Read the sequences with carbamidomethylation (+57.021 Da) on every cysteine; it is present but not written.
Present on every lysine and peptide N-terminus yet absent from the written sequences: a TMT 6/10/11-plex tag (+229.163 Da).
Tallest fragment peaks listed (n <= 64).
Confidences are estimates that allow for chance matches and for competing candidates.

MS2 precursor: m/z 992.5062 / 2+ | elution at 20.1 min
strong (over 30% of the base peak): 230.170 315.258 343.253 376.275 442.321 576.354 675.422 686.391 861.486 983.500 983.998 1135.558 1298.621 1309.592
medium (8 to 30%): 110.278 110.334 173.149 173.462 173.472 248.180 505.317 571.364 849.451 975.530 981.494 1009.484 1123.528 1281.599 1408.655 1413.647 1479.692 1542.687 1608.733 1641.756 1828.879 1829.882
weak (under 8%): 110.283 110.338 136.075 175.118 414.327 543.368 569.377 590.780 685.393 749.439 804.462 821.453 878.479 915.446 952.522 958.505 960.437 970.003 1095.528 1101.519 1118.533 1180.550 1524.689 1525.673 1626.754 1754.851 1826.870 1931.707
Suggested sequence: IVEDYCNGEVAEK
Match probability: 99%
Modifications: only the fixed ones
Formula: C80[13C]8H140N18[15N]2O29S
Theoretical neutral mass: 1983.0025 Da
Bonds covered: 12 of 12
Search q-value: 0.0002
Protein: Adenylosuccinate lyase (CTHT_0024020, G0S543)
Taxon: Chaetomium thermophilum
Fragment annotation:
| m/z | ion |
|---|---|
| 376.28 | y1 |
| 505.32 | y2 |
| 576.35 | y3 |
| 675.42 | y4 |
| 804.46 | y5 |
| 861.49 | y6 |
| 975.53 | y7 |
| 1135.56 | y8 |
| 1298.62 | y9 |
| 1413.65 | y10 |
| 1542.69 | y11 |
| 1641.76 | y12 |
| 343.25 | b1 |
| 442.32 | b2 |
| 571.36 | b3 |
| 686.39 | b4 |
| 849.45 | b5 |
| 1009.48 | b6 |
| 1123.53 | b7 |
| 1180.55 | b8 |
| 1309.59 | b9 |
| 1408.66 | b10 |
| 1479.69 | b11 |
| 1608.73 | b12 |
| 958.51 | y7-NH3 |
| 1118.53 | y8-NH3 |
| 1281.60 | y9-NH3 |
| 1524.69 | y11-H2O |
| 1525.67 | y11-NH3 |
| 315.26 | a1 |
| 414.33 | a2 |
| 543.37 | a3 |
| 821.45 | a5 |
| 981.49 | a6 |
| 1095.53 | a7 |
| 983.50 | parent-H2O++ |
| 984.00 | parent-NH3++ |
| 136.08 | imm. Y |
| 230.17 | intact tag |

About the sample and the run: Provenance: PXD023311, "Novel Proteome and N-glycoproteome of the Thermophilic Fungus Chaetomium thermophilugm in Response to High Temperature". Organism(s): Thermochaetoides thermophila. The digesting enzyme was trypsin. Fragmentation by HCD; spectra measured on Q Exactive Plus.